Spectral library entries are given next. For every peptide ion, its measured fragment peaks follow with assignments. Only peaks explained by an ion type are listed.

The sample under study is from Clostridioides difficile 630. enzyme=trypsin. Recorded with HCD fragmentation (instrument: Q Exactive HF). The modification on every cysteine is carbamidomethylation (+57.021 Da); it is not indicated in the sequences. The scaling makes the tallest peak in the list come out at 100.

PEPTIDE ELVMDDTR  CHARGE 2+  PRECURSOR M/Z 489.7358
<peaks>
  736.330 <44> [y6]
  637.261 <80> [y5]
  620.239 <4> [y5-NH3]
  506.221 <32> [y4]
  391.193 <19> [y3]
  374.166 <2> [y3-NH3]
  342.203 <1> [b3]
  324.190 <10> [b3-H2O]
  276.167 <100> [y2]
  259.140 <2> [y2-NH3]
  243.134 <19> [b2]
  231.117 <1> [int(VM)]
  225.123 <9> [b2-H2O]
  215.139 <63> [a2]
  203.121 <9> [int(VM-CO)]
  175.119 <10> [y1]
  158.093 <2> [y1-NH3]
  104.053 <11> [imm M]
  102.055 <6> [a1]
</peaks>
Match probability: 0.90

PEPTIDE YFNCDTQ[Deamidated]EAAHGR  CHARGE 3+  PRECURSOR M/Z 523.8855
<peaks>
  1145.467 <3> [y10]
  985.432 <17> [y9]
  967.418 <3> [y9-H2O]
  870.407 <16> [y8]
  769.359 <14> [y7]
  751.351 <4> [y7-H2O]
  640.317 <24> [y6]
  630.259 <4> [y11(2+)]
  573.238 <6> [y10(2+)]
  564.724 <3> [y10-NH3(2+)]
  511.275 <23> [y5]
  440.237 <18> [y4]
  435.709 <3> [y8(2+)]
  390.109 <3> [int(NCD)]
  369.199 <19> [y3]
  311.658 <3> [y6-H2O(2+)]
  311.140 <6> [b2]
  283.144 <44> [a2]
  276.064 <4> [int(CD)]
  275.080 <7> [int(NC)]
  262.119 <5> [int(FN)]
  232.141 <16> [y2]
  231.098 <3> [int(TQ[Deamidated])]
  175.119 <10> [y1]
  143.082 <35> [int(AA)]
  136.076 <100> [imm Y]
  133.043 <4> [imm C(cam)]
  120.081 <45> [imm F]
  110.072 <3> [imm H]
  102.056 <6> [imm E]
</peaks>
Match probability: 0.99

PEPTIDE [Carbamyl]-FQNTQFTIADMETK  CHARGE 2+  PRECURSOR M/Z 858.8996
<peaks>
  1398.653 <19> [y12]
  1381.630 <8> [y12-NH3]
  1284.609 <26> [y11]
  1183.566 <24> [y10]
  1166.537 <28> [y10-NH3]
  1165.560 <6> [y10-H2O]
  1055.509 <76> [y9]
  908.440 <78> [y8]
  807.390 <36> [y7]
  754.856 <7> [y13-H2O(2+)]
  694.308 <82> [y6]
  623.271 <41> [y5]
  534.230 <22> [b4]
  508.244 <53> [y4]
  491.224 <17> [int(NTQF)]
  377.200 <21> [y3]
  359.192 <19> [y3-H2O]
  344.157 <16> [int(QNT)]
  326.146 <20> [int(QNT-H2O)]
  319.140 <21> [b2]
  302.111 <6> [b2-NH3]
  276.135 <61> [int(QF)]
  261.089 <6> [int(ME)]
  248.161 <58> [y2]
  243.109 <17> [int(QN)]
  230.151 <8> [y2-H2O]
  216.098 <23> [int(NT)]
  215.139 <85> [int(TI)]
  198.087 <6> [int(NT-H2O)]
  191.082 <23> [b1]
  187.145 <90> [int(TI-CO)]
  163.087 <40> [a1]
  147.113 <21> [y1]
  130.086 <6> [y1-NH3]
  129.102 <18> [y1-H2O]
  120.081 <100> [imm F]
  101.072 <38> [imm Q]
</peaks>
Match probability: 0.85